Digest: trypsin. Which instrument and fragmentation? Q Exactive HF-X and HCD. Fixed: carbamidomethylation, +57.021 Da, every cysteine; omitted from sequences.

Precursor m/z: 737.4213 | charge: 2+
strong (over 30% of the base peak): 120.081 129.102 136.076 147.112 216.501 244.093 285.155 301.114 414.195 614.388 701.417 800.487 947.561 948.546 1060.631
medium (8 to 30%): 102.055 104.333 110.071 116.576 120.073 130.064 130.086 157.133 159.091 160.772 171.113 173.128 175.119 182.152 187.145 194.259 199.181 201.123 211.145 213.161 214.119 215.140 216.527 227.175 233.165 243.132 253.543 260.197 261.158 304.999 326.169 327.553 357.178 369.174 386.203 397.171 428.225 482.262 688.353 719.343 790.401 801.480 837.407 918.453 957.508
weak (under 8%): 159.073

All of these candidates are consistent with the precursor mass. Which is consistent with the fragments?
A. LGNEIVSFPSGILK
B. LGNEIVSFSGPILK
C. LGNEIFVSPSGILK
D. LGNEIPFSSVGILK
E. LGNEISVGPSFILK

The peptide is LGNEIFVSPSGILK (C).

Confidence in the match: 0.99
Labelled peaks: 147.112: y1, 260.197: y2, 614.388: y6, 701.417: y7, 800.487: y8, 947.561: y9, 1060.631: y10, 171.113: b2, 285.155: b3, 414.195: b4, 957.508: b9, 129.102: y1-H2O, 130.086: y1-NH3, 397.171: b4-NH3, 386.203: a4, 199.181: int IL-CO, 215.140: int EI-CO, 227.175: int IL, 233.165: int IF-CO, 243.132: int EI, 244.093: int NE, 261.158: int IF, 301.114: int GNE, 357.178: int NEI, 102.055: E immonium, 120.081: F immonium